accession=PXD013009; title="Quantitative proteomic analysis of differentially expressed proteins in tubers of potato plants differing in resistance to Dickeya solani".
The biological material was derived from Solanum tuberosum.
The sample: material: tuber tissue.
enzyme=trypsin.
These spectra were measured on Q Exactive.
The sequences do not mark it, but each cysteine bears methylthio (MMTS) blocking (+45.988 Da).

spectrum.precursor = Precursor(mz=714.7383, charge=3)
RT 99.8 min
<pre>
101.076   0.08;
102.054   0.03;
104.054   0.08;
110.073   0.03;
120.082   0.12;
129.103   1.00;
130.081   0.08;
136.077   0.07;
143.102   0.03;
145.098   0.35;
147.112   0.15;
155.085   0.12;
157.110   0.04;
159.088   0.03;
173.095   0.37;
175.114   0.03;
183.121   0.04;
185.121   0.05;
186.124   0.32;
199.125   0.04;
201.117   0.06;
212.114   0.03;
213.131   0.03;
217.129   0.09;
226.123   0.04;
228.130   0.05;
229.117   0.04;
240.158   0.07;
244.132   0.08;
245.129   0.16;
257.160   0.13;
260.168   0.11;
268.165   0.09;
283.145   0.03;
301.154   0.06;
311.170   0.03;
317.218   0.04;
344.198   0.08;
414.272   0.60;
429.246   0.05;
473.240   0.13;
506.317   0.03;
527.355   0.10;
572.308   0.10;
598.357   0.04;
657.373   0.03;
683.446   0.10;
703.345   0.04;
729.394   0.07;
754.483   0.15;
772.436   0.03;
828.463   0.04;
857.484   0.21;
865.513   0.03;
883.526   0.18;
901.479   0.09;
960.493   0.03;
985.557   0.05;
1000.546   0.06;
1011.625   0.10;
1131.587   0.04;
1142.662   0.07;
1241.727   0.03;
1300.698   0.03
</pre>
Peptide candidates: {"TAAGKPFVEVMKEAGVLPGIK": "99%"}
Modifications: none
Calculated monoisotopic mass: 2141.1918 Da
Share of listed intensity explained: 80%
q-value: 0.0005
Measured neutral mass: 2141.193 Da
Residues the ladder does not order: T1-A2, P6-V8, G15-V16, G19-I20
Fragment ions:
<pre>
101.076   0.08 <?>;
102.054   0.03 <imm E>;
104.054   0.08 <imm M>;
110.073   0.03 <?>;
120.082   0.12 <imm F>;
129.103   1.00 <y1-H2O>;
130.081   0.08 <?>;
136.077   0.07 <?>;
143.102   0.03 <?>;
145.098   0.35 <a2>;
147.112   0.15 <y1>;
155.085   0.12 <?>;
157.110   0.04 <?>;
159.088   0.03 <?>;
173.095   0.37 <b2>;
175.114   0.03 <?>;
183.121   0.04 <?>;
185.121   0.05 <?>;
186.124   0.32 <internal GK>;
199.125   0.04 <y4-NH3^2>;
201.117   0.06 <?>;
212.114   0.03 <?>;
213.131   0.03 <?>;
217.129   0.09 <?>;
226.123   0.04 <?>;
228.130   0.05 <?>;
229.117   0.04 <internal VE>;
240.158   0.07 <?>;
244.132   0.08 <b3>;
245.129   0.16 <internal PF>;
257.160   0.13 <internal AGK>;
260.168   0.11 <?>;
268.165   0.09 <internal LPG>;
283.145   0.03 <?>;
301.154   0.06 <b4>;
311.170   0.03 <?>;
317.218   0.04 <y3>;
344.198   0.08 <internal PFV>;
414.272   0.60 <y4>;
429.246   0.05 <b5>;
473.240   0.13 <internal PFVE>;
506.317   0.03 <y10^2>;
527.355   0.10 <y5>;
572.308   0.10 <internal PFVEV>;
598.357   0.04 <?>;
657.373   0.03 <y19^3>;
683.446   0.10 <y7>;
703.345   0.04 <internal PFVEVM>;
729.394   0.07 <?>;
754.483   0.15 <y8>;
772.436   0.03 <b8>;
828.463   0.04 <?>;
857.484   0.21 <y16^2>;
865.513   0.03 <y9-H2O>;
883.526   0.18 <y9>;
901.479   0.09 <b9>;
960.493   0.03 <?>;
985.557   0.05 <y19^2>;
1000.546   0.06 <b10>;
1011.625   0.10 <y10>;
1131.587   0.04 <b11>;
1142.662   0.07 <y11>;
1241.727   0.03 <y12>;
1300.698   0.03 <?>
</pre>